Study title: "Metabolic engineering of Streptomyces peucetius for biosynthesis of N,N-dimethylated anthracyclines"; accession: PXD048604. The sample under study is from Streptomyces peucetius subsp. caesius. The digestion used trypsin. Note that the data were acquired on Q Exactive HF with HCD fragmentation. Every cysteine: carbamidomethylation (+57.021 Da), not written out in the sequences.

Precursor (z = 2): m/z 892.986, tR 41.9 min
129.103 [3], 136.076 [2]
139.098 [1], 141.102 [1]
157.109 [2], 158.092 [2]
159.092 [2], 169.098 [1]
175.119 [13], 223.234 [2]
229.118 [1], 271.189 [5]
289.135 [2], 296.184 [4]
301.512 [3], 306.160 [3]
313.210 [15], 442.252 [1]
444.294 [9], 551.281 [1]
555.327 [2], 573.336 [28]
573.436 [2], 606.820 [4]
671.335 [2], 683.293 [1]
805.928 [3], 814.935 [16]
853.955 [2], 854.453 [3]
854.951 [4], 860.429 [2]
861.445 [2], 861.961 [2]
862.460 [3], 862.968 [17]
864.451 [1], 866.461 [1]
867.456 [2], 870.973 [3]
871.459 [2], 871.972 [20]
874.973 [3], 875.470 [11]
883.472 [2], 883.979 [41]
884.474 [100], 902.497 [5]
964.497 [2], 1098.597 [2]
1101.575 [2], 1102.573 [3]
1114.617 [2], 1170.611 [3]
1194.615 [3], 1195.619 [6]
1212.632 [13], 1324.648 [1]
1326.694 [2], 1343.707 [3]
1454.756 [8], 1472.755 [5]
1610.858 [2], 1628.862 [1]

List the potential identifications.
RREQLAETLDEIGVR (0.99)

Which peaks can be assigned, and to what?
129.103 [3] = ?, 136.076 [2] = ?
139.098 [1] = ?, 141.102 [1] = ?
157.109 [2] = y1-H2O, 158.092 [2] = y1-NH3
159.092 [2] = ?, 169.098 [1] = ?
175.119 [13] = y1, 223.234 [2] = ?
229.118 [1] = internal LD, 271.189 [5] = ?
289.135 [2] = ?, 296.184 [4] = b2-NH3
301.512 [3] = ?, 306.160 [3] = ?
313.210 [15] = b2, 442.252 [1] = b3
444.294 [9] = y4, 551.281 [1] = ?
555.327 [2] = y5-H2O, 573.336 [28] = y5
573.436 [2] = ?, 606.820 [4] = b10^2
671.335 [2] = b11^2, 683.293 [1] = ?
805.928 [3] = b14^2, 814.935 [16] = y14^2
853.955 [2] = ?, 854.453 [3] = ?
854.951 [4] = ?, 860.429 [2] = ?
861.445 [2] = ?, 861.961 [2] = ?
862.460 [3] = ?, 862.968 [17] = ?
864.451 [1] = ?, 866.461 [1] = ?
867.456 [2] = ?, 870.973 [3] = ?
871.459 [2] = ?, 871.972 [20] = ?
874.973 [3] = ?, 875.470 [11] = ?
883.472 [2] = b7, 883.979 [41] = precursor-H2O^2
884.474 [100] = precursor-NH3^2, 902.497 [5] = y8
964.497 [2] = ?, 1098.597 [2] = ?
1101.575 [2] = ?, 1102.573 [3] = y10
1114.617 [2] = ?, 1170.611 [3] = ?
1194.615 [3] = b10-H2O, 1195.619 [6] = b10-NH3
1212.632 [13] = b10, 1324.648 [1] = b11-NH3
1326.694 [2] = y12-NH3, 1343.707 [3] = y12
1454.756 [8] = b12, 1472.755 [5] = y13
1610.858 [2] = b14, 1628.862 [1] = y14

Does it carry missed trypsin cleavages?
Yes; the enzyme missed 2, after R1 and R2.

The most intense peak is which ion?
At m/z 884.474: precursor-NH3^2, corresponding to the whole peptide after loss of ammonia.